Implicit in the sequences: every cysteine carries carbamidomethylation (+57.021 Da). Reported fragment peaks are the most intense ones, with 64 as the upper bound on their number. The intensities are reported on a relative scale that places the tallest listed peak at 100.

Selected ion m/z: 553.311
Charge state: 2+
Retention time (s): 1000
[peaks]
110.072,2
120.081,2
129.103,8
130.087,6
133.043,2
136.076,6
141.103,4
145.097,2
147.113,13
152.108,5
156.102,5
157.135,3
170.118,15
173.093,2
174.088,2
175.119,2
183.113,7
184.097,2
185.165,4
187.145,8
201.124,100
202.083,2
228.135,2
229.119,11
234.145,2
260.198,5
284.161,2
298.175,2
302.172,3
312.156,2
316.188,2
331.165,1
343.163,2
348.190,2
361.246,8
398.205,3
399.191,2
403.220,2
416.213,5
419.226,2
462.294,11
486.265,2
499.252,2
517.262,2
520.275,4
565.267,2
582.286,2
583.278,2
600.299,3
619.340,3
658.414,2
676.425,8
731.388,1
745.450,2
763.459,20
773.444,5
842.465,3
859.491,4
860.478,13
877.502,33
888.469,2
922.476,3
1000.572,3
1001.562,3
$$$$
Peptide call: DLNSK(hib)TTLK
Chance of being right: 0.90
Alternatives: none in contention
Modified residues: hydroxyisobutyrylation on K5; From protein: Glucose 1,6-bisphosphate synthase (Pgm2l1, Q8CAA7); Species: Mus musculus; Precursor neutral mass: 1104.607 Da; Order not shown by the fragments: D1-L2
Labelled peaks:
mz,ion
201.124,a2
877.502,y7
763.459,y6
860.478,y7-NH3
147.113,y1
462.294,y4
229.119,b2
129.103,y1-H2O
361.246,y3
676.425,y5
130.087,y1-NH3
416.213,internal NSK(hib)
260.198,y2
859.491,y7-H2O
302.172,internal SK(hib)
398.205,internal NSK(hib)-H2O
343.163,b3
745.450,y6-H2O
298.175,internal K(hib)T-H2O
403.220,internal SK(hib)T
202.083,internal NS
517.262,internal NSK(hib)T
228.135,internal LN
658.414,y5-H2O
284.161,internal SK(hib)-H2O
316.188,internal K(hib)T
174.088,internal NS-CO

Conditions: Sampled organism(s): Mus musculus. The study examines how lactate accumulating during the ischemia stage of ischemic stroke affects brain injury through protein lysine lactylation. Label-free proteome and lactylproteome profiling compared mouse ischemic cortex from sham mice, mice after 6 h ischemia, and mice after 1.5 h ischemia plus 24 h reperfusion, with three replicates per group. The proteins had been digested by trypsin. Instrument = Q Exactive Plus; fragmentation = HCD.